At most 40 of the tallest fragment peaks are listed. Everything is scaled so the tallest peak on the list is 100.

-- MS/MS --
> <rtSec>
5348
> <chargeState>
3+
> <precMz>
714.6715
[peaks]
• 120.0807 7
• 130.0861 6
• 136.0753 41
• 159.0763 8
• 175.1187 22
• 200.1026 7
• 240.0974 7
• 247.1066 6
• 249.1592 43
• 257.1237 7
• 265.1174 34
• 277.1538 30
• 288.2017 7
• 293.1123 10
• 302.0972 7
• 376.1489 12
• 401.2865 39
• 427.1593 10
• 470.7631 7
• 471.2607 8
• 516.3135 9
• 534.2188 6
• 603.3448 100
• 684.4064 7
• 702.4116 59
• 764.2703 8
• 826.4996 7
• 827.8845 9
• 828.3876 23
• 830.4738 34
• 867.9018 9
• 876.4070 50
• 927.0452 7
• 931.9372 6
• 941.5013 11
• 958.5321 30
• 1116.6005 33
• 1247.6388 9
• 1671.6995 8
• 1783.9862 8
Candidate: EYTSADDLMSAQQVSDLLR, confident, 99%
Chemical formula: C89H144N24O35S | Mass error: -0.9 ppm | Bonds covered: 11 of 18 | Protein match: Polysaccharide biosynthesis protein (THSYN_28810, A0A2K8UG56) | Position in protein: 320-338 | Species: Candidatus Thiodictyon | Neutral mass: 2140.993 Da | Residues the ladder does not order: E1-Y2, T3-L8, S10-A11
Ions assigned: imm Y at 136.0753, internal SA at 159.0763, y1 at 175.1187, internal AQ at 200.1026, internal QQ at 257.1237, a2 at 265.1174, y2 at 288.2017, b2 at 293.1123, internal ADD at 302.0972, b3-H2O at 376.1489, y3 at 401.2865, y8-H2O 2+ at 470.7631, y8-NH3 2+ at 471.2607, y4 at 516.3135, b5-H2O at 534.2188, y5 at 603.3448, y6-H2O at 684.4064, y6 at 702.4116, b7-H2O at 764.2703, y7 at 830.4738, y8-NH3 at 941.5013, y8 at 958.5321, y10 at 1116.6005, y11 at 1247.6388

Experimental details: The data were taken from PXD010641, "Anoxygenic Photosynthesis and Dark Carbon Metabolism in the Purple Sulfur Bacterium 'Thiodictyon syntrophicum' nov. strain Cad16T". The specimen is from Candidatus Thiodictyon syntrophicum str. Cad16. Recorded for this sample: strain: Cad16T; genome: GCA_002813775.1; material: cells from in situ dialysis bag culture; medium: autotrophic Pfennig's medium II; setting: Lake Cadagno chemocline, in situ. The enzyme used for digestion was trypsin. The instrument was Q Exactive, and the fragmentation method was HCD.